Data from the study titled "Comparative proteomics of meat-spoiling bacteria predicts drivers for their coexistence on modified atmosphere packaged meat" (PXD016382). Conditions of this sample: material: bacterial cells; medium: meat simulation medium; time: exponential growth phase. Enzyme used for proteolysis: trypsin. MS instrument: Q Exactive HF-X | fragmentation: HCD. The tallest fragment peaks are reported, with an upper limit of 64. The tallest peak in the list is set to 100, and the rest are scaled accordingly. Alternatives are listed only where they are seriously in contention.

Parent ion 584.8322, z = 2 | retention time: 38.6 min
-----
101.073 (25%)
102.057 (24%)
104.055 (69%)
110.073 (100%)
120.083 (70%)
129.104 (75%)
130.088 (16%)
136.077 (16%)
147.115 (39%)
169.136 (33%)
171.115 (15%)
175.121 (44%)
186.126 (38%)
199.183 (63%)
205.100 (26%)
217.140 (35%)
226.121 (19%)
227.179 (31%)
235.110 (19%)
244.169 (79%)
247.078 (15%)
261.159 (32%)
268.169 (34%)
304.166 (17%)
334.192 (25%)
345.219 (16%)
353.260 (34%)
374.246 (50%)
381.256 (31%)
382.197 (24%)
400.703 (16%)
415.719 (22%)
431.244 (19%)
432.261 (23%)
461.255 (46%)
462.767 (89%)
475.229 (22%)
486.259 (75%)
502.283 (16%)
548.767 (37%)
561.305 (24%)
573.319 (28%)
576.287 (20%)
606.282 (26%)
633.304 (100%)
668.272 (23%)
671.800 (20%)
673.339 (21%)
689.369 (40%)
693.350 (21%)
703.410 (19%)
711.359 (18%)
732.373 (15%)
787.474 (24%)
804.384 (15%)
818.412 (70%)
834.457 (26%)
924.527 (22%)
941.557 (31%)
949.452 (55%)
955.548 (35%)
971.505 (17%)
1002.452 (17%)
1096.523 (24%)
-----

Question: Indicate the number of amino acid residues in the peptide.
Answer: Residues: 10.

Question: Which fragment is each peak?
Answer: immonium E 102.057 | immonium M 104.055 | immonium H 110.073 | y1-H2O 129.104 | y1-NH3 130.088 | y1 147.115 | a2 217.140 | y2 244.169 | y3 345.219 | b3 382.197 | y8 2+ 462.767 | b6-H2O 693.350 | b6 711.359 | y7 787.474 | y8 924.527

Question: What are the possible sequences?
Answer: MLHESLITPK (prob. 0.99)
Probably co-isolated: IGETHDGASQMDFMEQEKER [z=4] - b2 171.115 | y1 175.121 | y2 304.166 | y3 432.261 | y4 561.305 | y5 689.369 | y6 818.412 | y7 949.452 | y8 1096.523